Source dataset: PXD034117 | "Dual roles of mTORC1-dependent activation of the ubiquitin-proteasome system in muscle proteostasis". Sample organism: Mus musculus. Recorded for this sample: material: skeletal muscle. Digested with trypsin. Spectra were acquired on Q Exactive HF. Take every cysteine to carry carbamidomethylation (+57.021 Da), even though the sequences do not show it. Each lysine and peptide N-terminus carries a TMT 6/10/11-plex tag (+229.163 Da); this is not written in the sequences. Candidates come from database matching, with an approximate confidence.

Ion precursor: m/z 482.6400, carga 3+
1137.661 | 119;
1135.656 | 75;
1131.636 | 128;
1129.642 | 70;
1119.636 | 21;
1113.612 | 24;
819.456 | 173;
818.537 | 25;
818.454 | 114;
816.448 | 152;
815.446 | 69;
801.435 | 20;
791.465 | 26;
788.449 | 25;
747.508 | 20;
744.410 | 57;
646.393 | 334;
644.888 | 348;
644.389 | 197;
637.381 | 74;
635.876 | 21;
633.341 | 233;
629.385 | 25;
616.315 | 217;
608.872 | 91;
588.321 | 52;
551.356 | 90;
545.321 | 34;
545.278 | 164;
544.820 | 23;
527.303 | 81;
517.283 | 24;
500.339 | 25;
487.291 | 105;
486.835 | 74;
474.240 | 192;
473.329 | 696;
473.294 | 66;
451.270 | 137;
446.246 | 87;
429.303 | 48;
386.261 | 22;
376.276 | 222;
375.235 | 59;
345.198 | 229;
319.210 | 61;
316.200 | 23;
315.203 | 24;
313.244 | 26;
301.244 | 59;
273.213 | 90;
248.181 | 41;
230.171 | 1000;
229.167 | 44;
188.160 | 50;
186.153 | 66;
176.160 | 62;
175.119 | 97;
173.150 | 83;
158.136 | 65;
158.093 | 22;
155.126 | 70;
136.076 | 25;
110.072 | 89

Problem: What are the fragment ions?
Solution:
230.17  whole tag
345.20  b1
376.28  y1
446.25  a2
473.33  y2
474.24  b2
486.84  y5²⁺
487.29  b5²⁺
500.34  internal AAK
517.28  a3
527.30  b6-NH3²⁺
545.28  b3
551.36  y6²⁺
588.32  a4
616.32  b4
629.39  internal EAAK

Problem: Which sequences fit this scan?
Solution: DEAAKPK
Estimated probability: 99%
Runners-up: n/a

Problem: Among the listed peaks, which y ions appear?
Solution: y1, y2, y5 and y6.

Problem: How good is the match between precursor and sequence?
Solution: The theoretical value, m/z 482.6359, yields a relative error of +8.5 ppm.

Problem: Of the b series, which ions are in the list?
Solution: b1, b2, b3, b4 and b5.